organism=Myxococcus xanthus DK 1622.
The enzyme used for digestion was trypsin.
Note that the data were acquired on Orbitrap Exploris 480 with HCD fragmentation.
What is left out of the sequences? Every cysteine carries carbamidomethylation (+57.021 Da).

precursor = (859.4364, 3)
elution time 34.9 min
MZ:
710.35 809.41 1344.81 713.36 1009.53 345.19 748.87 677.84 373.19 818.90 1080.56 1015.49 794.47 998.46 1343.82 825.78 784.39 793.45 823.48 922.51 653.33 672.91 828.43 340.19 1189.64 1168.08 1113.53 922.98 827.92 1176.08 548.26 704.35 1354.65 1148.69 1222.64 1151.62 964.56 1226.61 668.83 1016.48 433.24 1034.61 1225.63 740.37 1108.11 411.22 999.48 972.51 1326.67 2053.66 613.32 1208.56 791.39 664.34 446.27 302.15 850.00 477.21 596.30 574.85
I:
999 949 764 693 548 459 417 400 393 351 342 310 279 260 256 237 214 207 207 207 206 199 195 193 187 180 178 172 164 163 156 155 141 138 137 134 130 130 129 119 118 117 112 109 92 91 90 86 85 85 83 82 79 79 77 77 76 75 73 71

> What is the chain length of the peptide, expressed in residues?
Residues: 24.

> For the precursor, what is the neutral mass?
2575.287 Da, where the mass equals 3 times (m/z − 1.00728).

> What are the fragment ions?
340.19 (internal EPL), 411.22 (internal PLEA), 433.24 (y4), 548.26 (b9-NH3++), 596.30 (y5), 613.32 (b10++), 653.33 (y6), 668.83 (b11-H2O++), 677.84 (b11++), 704.35 (b12-H2O++), 710.35 (y7), 713.36 (b12++), 740.37 (b13-NH3++), 748.87 (b13++), 784.39 (b14++), 791.39 (y8-H2O), 809.41 (y8), 818.90 (b15-H2O++), 827.92 (b15++), 828.43 (b15++ isotope), 922.51 (y9), 998.46 (b8-NH3), 1009.53 (y10), 1015.49 (b8), 1080.56 (y11), 1151.62 (y12), 1168.08 (y22++), 1222.64 (y13), 1225.63 (b10), 1326.67 (a11), 1354.65 (b11)

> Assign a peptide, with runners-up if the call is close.
QLPFREDEPLEAAASLVGGYAQSK (secure)

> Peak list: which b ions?
b8, b10, b11, b12, b13, b14 and b15.

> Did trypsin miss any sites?
Cleavage was missed after R5, for a total of 1.

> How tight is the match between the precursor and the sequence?
The error is -1.7 ppm, given a calculated m/z of 859.4379.